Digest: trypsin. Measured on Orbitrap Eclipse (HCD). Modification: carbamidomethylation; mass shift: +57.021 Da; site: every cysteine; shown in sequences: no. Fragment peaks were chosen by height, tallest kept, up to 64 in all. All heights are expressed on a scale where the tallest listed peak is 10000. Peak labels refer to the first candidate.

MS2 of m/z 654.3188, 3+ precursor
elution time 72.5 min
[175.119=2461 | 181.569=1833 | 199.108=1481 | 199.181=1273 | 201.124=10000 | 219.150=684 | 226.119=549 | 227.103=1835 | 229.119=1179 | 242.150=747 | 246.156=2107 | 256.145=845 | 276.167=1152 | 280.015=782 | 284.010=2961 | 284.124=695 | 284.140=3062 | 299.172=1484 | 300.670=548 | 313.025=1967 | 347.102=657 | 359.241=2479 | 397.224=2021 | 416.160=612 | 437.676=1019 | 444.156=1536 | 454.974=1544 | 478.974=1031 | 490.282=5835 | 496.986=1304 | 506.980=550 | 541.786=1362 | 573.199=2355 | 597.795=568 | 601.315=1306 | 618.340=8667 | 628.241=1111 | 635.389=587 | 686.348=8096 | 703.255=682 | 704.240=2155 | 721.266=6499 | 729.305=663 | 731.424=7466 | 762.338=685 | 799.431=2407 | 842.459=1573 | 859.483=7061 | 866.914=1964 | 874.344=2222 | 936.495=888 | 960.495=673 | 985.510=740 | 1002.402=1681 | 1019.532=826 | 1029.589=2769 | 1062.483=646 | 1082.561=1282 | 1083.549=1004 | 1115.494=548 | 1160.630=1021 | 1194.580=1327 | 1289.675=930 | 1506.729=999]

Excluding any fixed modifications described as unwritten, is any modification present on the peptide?
The answer is yes: acetylation on K9.

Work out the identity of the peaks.
y1 +R: 175.12
y2 +A: 246.16
y3 +L: 359.24
y4 +M: 490.28
y5 +Q: 618.34
y6 +L: 731.42
y7 +Q: 859.48
y8 +K(ac): 1029.59
y9 +M: 1160.63
y10 +E: 1289.68
y12 +GC: 1506.73
y14^2 +PE: 866.91
b2 +DL: 229.12
y5-NH3: 601.32
y7-NH3: 842.46
a2: 201.12
int. PE-CO: 199.11
int. PE: 227.10
int. QL: 242.15
int. PEG: 284.12
int. K(ac)Q: 299.17
int. EGC: 347.10
int. PEGC: 444.16
int. PEGCE: 573.20
int. PEGCEM: 704.24

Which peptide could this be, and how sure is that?
DLPEGCEMK(ac)QLQMLAR (0.99)

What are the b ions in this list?
b2.

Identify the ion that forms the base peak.
That peak, m/z 201.124, is a2: the first 2 residues (DL), charge 1+, minus CO.

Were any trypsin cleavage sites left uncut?
No, none.